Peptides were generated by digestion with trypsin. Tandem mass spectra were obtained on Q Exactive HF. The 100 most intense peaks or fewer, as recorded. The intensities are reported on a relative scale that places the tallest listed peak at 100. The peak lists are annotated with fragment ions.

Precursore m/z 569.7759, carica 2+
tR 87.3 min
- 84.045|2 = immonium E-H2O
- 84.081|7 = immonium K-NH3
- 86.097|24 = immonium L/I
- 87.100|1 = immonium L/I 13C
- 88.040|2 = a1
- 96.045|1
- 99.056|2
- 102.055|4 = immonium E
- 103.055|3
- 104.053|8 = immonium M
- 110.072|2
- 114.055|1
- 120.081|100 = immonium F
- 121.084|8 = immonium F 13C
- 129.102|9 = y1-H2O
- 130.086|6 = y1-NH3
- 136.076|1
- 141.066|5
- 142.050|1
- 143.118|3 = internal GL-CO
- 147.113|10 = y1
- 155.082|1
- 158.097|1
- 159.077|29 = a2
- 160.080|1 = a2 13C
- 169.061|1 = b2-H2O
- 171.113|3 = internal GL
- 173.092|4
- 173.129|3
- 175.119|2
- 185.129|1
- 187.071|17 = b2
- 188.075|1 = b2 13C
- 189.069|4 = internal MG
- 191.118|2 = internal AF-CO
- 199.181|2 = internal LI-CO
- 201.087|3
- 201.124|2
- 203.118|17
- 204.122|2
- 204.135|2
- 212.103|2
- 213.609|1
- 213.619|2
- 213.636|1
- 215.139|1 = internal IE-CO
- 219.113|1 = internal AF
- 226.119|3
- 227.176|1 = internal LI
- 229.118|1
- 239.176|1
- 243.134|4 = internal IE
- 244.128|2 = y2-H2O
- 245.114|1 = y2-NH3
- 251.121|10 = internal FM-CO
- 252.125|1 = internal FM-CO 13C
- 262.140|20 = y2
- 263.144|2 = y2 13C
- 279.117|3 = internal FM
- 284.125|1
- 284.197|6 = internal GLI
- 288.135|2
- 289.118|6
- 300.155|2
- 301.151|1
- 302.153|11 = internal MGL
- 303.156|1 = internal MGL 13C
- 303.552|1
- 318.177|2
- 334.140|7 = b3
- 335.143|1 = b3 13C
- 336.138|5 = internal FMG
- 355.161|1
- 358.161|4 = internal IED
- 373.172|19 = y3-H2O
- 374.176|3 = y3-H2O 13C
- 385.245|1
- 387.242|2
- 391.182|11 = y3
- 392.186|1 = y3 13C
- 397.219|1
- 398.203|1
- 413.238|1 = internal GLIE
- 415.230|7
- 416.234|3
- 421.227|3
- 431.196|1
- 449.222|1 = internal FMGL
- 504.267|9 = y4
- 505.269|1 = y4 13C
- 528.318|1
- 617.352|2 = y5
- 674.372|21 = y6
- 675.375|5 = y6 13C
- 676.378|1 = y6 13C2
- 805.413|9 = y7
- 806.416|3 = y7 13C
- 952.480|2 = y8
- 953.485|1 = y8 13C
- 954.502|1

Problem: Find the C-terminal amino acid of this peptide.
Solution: The residue is lysine (K).

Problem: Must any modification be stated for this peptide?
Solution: No, nothing to report.

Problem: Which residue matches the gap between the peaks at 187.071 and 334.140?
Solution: Observed 147.069, residue mass 147.068, matched to phenylalanine (F).

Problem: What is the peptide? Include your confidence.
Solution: DAFMGLIEDK
Certainty: firm, 99%

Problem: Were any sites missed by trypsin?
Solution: Zero.

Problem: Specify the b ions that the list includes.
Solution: b2 and b3.

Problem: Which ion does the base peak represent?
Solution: m/z 120.081: immonium F, the immonium ion of phenylalanine.

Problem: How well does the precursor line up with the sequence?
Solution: The expected m/z is 569.7761, making the error -0.3 ppm.